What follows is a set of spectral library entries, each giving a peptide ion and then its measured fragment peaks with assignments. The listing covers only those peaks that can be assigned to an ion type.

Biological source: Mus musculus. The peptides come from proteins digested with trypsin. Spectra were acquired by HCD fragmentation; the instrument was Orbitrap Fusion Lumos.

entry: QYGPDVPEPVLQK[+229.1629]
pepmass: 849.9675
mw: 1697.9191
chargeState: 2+
mass_to_charge: [136.076, 155.081, 169.134, 197.128, 199.108, 213.087, 227.103, 230.170, 264.134, 270.109, 274.119, 275.103, 292.129, 310.213, 312.155, 324.156, 331.140, 349.151, 369.177, 376.276, 423.224, 433.172, 438.271, 486.324, 487.308, 504.335, 536.308, 543.220, 544.201, 617.418, 642.288, 716.487, 813.539, 924.571, 942.581, 943.585, 1039.634, 1138.702]
i: [0.07, 0.07, 0.11, 0.11, 0.07, 0.39, 0.16, 0.24, 0.13, 0.77, 0.12, 0.09, 0.06, 0.06, 0.08, 0.06, 0.05, 0.06, 0.05, 0.41, 0.08, 0.06, 0.04, 0.03, 0.06, 0.43, 0.04, 0.26, 0.06, 0.56, 0.05, 0.07, 1.00, 0.05, 0.10, 0.10, 0.86, 0.04]
annotation: ["imm Y", "int GP", "int VP-CO", "int VP", "int PE-CO", "int PD", "int PE", "intact tag", "a2", "int GPD", "b2-H2O", "b2-NH3", "b2", "int PVL", "int PDV", "int PEP", "b3-H2O", "b3", "int GPDV", "y1", "int VPEP", "int YGPD", "int PVLQ", "y2-H2O", "y2-NH3", "y2", "int PEPVL", "b5-H2O", "b5-NH3", "y3", "b6-H2O", "y4", "y5", "y6-H2O", "y6", "y6+i", "y7", "y8"]
ID confidence: almost certain, 99%

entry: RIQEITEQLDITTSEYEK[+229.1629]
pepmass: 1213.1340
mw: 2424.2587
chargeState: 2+
mass_to_charge: [136.076, 230.170, 253.166, 270.193, 376.276, 499.300, 505.318, 510.266, 527.293, 668.381, 797.422, 842.471, 853.436, 870.467, 884.456, 970.533, 985.505, 998.527, 1086.553, 1199.635, 1204.129, 1204.624, 1209.610, 1226.636, 1427.748, 1555.806, 1757.890]
i: [0.06, 0.52, 0.06, 0.06, 0.46, 0.08, 0.22, 0.16, 0.11, 0.32, 0.10, 0.08, 0.06, 0.18, 0.11, 0.13, 0.14, 0.07, 0.21, 0.34, 0.18, 0.32, 0.23, 1.00, 0.07, 0.09, 0.16]
annotation: ["imm Y", "intact tag", "b2-NH3", "b2", "y1", "a4", "y2", "b4-NH3", "b4", "y3", "y4", "a7", "b7-NH3", "b7", "y5", "a8", "y6", "b8", "y7", "y8", "prec-H2O(2+)", "prec-NH3(2+)", "b10-NH3", "b10", "y10", "y11", "b15"]
ID confidence: almost certain, 99%

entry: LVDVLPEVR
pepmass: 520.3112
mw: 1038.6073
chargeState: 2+
mass_to_charge: [158.092, 175.119, 185.165, 187.108, 199.108, 213.160, 215.103, 227.103, 250.645, 257.161, 274.187, 314.171, 326.171, 328.187, 340.187, 399.260, 403.230, 427.256, 483.257, 500.283, 595.356, 596.340, 613.367, 712.435, 809.452, 810.435, 827.462, 926.530]
i: [0.02, 0.16, 0.55, 0.08, 0.03, 0.13, 0.09, 0.13, 0.01, 0.07, 0.34, 0.04, 0.07, 0.25, 0.02, 0.03, 0.01, 0.02, 0.26, 0.43, 0.01, 0.04, 0.26, 0.38, 0.01, 0.04, 1.00, 0.13]
annotation: ["y1-NH3", "y1", "a2", "int VD-CO", "int PE-CO", "b2", "int VD", "int PE", "y4(2+)", "y2-NH3", "y2", "int VDV", "int PEV", "b3", "int LPE", "a4", "y3", "b4", "y4-NH3", "y4", "y5-H2O", "y5-NH3", "y5", "y6", "y7-H2O", "y7-NH3", "y7", "y8"]
ID confidence: almost certain, 99%